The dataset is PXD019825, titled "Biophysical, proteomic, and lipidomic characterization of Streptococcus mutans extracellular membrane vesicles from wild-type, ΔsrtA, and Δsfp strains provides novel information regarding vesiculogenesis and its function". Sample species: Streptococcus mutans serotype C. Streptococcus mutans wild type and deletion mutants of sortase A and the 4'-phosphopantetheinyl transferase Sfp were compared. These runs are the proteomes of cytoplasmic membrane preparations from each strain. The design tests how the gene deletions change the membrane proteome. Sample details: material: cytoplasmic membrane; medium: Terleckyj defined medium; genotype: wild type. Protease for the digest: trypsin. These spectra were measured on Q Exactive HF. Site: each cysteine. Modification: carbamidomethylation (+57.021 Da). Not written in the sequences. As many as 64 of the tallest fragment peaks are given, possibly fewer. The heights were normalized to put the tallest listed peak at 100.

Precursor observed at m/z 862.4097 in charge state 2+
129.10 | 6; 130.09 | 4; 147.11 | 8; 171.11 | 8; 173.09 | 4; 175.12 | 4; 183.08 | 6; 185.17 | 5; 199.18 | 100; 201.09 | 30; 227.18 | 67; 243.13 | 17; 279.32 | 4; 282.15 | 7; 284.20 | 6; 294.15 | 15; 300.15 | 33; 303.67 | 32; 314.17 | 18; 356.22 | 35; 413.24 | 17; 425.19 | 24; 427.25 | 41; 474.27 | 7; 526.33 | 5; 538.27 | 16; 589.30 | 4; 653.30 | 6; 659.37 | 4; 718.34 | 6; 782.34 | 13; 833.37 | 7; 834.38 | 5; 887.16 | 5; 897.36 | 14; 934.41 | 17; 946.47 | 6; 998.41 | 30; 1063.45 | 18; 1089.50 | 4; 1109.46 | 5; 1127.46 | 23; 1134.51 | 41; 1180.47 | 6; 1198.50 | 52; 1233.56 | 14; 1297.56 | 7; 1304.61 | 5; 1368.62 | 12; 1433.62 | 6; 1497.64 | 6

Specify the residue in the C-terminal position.
K = lysine.

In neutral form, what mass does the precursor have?
1722.805 Da [(m/z − 1.00728) × 2].

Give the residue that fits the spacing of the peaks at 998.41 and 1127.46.
That is a gap of 129.05, so it matches glutamate (E) (residue mass 129.04).

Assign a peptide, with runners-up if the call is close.
LIEAVAETDEDLMM(+15.99)K
Posterior probability: 95%

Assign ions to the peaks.
129.10 y1-H2O, 130.09 y1-NH3, 147.11 y1, 171.11 int. AV, 173.09 int. EA-CO, 183.08 int. EA-H2O, 199.18 a2, 201.09 int. EA, 227.18 b2, 243.13 int. IE, 282.15 int. EAV-H2O, 294.15 y2, 300.15 int. EAV, 314.17 int. IEA, 356.22 b3, 413.24 int. IEAV, 425.19 y3, 427.25 b4, 474.27 y4-CH4SO, 526.33 b5, 538.27 y4, 653.30 y5, 718.34 y6-CH4SO, 782.34 y6, 833.37 y7-CH4SO, 897.36 y7, 934.41 y8-CH4SO, 998.41 y8, 1109.46 y9-H2O, 1127.46 y9, 1198.50 y10, 1233.56 y11-CH4SO, 1297.56 y11, 1304.61 y12-CH4SO, 1497.64 y13

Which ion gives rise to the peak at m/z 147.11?
You are looking at y1 at m/z 147.11, which corresponds to the last residue (K), charge 1+.

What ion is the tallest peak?
m/z 199.18, ion a2, the first 2 residues (LI), charge 1+, minus CO.

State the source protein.
Elongation factor G (fusA, Q8DVV4), residues 214 to 228.

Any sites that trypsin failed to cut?
Missed sites: 0.